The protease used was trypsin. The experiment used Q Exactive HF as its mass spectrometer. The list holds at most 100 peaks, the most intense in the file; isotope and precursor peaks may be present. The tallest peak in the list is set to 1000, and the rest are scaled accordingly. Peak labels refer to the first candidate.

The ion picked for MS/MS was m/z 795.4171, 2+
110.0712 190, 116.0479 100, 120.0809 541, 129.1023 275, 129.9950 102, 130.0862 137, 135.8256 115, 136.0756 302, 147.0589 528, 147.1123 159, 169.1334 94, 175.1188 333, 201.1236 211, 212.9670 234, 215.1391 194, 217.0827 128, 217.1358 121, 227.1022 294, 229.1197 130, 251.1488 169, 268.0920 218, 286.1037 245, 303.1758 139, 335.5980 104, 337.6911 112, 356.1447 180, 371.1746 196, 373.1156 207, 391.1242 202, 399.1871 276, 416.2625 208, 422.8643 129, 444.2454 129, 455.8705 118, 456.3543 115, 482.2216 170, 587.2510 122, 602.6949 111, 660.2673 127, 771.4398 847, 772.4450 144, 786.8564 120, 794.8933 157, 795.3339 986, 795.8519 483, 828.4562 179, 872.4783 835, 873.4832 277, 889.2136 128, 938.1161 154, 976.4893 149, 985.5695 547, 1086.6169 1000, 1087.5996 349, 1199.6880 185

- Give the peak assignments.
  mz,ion
1086.6169,y10
771.4398,y7
872.4783,y8
985.5695,y9
175.1188,y1
873.4832,y8 iso1
373.1156,b3-H2O
391.1242,b3
1199.6880,y11
772.4450,y7 iso1
217.0827,b2
587.2510,b5-H2O

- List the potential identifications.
  DTC[+71.0371]LTITPTVLGER
Chance of being right: 99%

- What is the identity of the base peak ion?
  mz=1086.6169; ion=y10; description=the last 10 residues (TITPTVLGER), charge 1+

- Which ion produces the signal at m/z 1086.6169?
  It is y10 at m/z 1086.6169: the last 10 residues (TITPTVLGER), charge 1+.

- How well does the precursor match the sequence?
  From the calculated m/z, 795.4138, an error of +4.1 ppm follows.